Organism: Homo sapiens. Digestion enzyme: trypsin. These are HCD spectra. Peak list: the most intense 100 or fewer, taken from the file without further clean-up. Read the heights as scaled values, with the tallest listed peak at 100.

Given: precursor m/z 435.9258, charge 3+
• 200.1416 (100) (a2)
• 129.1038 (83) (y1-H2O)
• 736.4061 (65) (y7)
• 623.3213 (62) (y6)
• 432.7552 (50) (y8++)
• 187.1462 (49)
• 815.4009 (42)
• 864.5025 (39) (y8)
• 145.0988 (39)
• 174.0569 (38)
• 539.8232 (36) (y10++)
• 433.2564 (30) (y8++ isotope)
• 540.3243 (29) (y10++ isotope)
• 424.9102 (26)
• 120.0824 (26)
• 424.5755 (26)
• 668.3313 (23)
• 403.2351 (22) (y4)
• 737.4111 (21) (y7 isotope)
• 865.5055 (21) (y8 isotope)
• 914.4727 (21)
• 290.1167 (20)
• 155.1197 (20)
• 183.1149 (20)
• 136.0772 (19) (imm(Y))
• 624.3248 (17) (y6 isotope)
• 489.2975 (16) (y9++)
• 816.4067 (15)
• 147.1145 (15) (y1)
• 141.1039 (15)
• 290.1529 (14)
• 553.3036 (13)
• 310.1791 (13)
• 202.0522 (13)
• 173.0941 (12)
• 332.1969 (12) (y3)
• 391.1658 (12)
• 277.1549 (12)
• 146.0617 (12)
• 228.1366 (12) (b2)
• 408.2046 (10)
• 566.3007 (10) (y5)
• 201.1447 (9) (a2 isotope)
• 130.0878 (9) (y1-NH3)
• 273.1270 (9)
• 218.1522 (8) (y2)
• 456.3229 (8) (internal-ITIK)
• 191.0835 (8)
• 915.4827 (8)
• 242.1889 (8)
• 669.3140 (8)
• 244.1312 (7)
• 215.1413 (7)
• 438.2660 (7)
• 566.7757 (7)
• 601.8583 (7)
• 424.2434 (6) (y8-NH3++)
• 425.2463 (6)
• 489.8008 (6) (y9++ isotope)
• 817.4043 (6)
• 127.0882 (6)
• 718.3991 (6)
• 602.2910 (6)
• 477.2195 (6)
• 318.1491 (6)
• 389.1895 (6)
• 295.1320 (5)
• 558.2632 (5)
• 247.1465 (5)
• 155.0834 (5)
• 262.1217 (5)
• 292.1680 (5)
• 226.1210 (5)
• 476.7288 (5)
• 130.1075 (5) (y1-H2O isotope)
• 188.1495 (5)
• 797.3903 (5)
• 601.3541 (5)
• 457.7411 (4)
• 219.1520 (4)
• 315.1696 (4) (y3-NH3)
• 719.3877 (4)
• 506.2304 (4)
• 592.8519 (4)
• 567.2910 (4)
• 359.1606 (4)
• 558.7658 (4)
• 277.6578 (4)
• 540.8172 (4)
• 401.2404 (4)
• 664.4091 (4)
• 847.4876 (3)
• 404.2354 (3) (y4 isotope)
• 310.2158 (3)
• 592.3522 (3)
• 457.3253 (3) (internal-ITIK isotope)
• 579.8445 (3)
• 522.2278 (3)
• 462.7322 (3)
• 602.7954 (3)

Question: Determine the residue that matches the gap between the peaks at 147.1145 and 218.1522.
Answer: That is a gap of 71.0377, so it matches alanine (A) (residue mass 71.0371).

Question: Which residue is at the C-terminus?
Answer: That is lysine (K).

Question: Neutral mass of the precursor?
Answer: 1304.756 Da, where the mass equals 3 times (m/z − 1.00728).

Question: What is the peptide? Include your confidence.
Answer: NITIKLGYANAK - 99%

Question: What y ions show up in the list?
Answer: y1, y2, y3, y4, y5, y6, y7, y8, y9 and y10.